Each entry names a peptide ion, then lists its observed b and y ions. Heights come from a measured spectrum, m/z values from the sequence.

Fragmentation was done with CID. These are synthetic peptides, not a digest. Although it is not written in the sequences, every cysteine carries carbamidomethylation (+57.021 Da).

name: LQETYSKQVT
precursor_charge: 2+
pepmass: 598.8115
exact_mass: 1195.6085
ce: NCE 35
mz: [219.134,242.150,347.193,371.193,425.719,472.240,475.287,489.748,539.282,542.269,562.320,635.304,722.336,725.383,826.430,850.430,955.473,978.489,1077.557]
intensity: [4,16,2,8,1,7,9,24,100,2,13,7,5,9,13,9,30,24,9]
ann: ["y2","b2","y3","b3","b7²⁺","b4","y4","b8²⁺","b9²⁺","y9²⁺","y5","b5","b6","y6","y7","b7","y8","b8","b9"]

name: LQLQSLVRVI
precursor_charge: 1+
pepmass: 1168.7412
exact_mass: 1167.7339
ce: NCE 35
mz: [355.234,387.271,483.293,486.340,570.325,599.424,683.409,686.456,782.477,814.515,927.599,938.578,1037.647,1055.657]
intensity: [1,1,2,4,3,3,4,6,6,4,6,73,33,100]
ann: ["b3","y3","b4","y4","b5","y5","b6","y6","b7","y7","y8","b8","b9","y9"]

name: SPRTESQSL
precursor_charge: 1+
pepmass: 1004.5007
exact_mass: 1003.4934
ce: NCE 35
mz: [341.193,434.225,442.241,571.283,658.315,664.315,786.374,820.416,873.406,917.469]
intensity: [8,2,4,50,11,5,15,100,34,12]
ann: ["b3","y4","b4","b5","b6","y6","b7","y7","b8","y8"]

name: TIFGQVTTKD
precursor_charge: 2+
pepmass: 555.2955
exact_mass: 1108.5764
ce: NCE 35
mz: [215.139,262.140,362.207,363.187,419.229,448.230,464.235,488.777,504.772,547.287,563.304,646.356,691.362,747.404,748.384,848.451,895.452,976.546]
intensity: [18,4,4,6,2,31,9,31,4,15,2,12,3,6,16,10,100,6]
ann: ["b2","y2","b3","y3","b4","y8²⁺","y4","b9²⁺","y9²⁺","b5","y5","b6","y6","b7","y7","b8","y8","b9"]

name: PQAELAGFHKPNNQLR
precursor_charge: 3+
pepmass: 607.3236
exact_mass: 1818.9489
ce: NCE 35
mz: [226.119,297.156,371.204,426.198,435.251,476.238,503.781,539.282,540.285,577.315,588.812,641.344,697.886,741.400,762.408,797.926,814.409,823.426,861.955,869.495,951.468]
intensity: [7,3,2,3,4,3,5,3,21,2,5,10,13,36,19,100,1,2,15,5,3]
ann: ["b2","b3","y6²⁺","b4","y7²⁺","b9²⁺","y8²⁺","b5","b10²⁺","y9²⁺","b11²⁺","y11²⁺","y12²⁺","y6","y13²⁺","y14²⁺","b8","b15²⁺","y15²⁺","y7","b9"]

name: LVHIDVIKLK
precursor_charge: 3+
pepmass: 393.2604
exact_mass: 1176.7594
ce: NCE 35
mz: [213.160,251.192,260.197,289.668,300.726,350.219,388.292,414.781,483.311,501.376,516.334,532.845,578.330,600.444,677.398,715.471,828.555]
intensity: [9,4,2,2,8,4,2,7,100,4,1,12,7,2,3,3,1]
ann: ["b2","y4²⁺","y2","b5²⁺","y5²⁺","b3","y3","y7²⁺","y8²⁺","y4","b9²⁺","y9²⁺","b5","y5","b6","y6","y7"]